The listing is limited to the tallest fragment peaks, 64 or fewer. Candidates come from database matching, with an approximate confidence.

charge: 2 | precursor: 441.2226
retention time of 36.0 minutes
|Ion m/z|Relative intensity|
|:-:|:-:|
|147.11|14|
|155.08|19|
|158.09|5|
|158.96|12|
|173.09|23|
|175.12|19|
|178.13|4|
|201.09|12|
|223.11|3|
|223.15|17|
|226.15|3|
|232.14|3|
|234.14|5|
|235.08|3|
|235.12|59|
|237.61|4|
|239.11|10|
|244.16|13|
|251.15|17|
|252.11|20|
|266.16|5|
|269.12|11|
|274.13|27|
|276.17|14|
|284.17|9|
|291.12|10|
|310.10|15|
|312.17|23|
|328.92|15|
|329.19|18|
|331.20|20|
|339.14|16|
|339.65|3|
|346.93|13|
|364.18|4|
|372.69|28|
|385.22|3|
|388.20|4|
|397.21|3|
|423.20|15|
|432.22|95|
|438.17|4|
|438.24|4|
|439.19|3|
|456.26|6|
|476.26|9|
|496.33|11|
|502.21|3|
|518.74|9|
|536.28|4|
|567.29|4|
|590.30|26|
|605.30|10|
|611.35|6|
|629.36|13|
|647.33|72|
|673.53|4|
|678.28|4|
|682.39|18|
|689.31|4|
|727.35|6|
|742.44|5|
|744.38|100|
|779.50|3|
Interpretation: HPGNFPGR (0.99)
Modifications: none
Matched intensity: 56%
Cleavages seen: 7 of 7
Source protein: RNA binding motif protein 6 (Rbm6, A0A8I6A326)
Location: 44-51
Organism: Rattus norvegicus
Precursor neutral mass: 880.431 Da
Residues whose order the peaks leave open: none
Ion assignments:
  175.12 y1 +R
  232.14 y2 +G
  329.19 y3 +P
  476.26 y4 +F
  590.30 y5 +N
  647.33 y6 +G
  744.38 y7 +P
  372.69 y7++
  235.12 b2 +HP
  158.09 y1-NH3
  312.17 y3-NH3
  727.35 y7-NH3
  364.18 y7-NH3++
  274.13 b3-H2O
  689.31 b7-H2O
  432.22 precursor-H2O++
  155.08 int(PG)
  269.12 int(PGN)

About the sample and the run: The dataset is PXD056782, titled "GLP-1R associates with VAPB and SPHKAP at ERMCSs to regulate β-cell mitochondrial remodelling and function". Taxon: Rattus norvegicus. Recorded for this sample: material: beta cell line (insulinoma cells); extract: anti-FLAG co-immunoprecipitate, on-bead tryptic digest. The digest was prepared with trypsin. Which instrument and fragmentation? Q Exactive and HCD.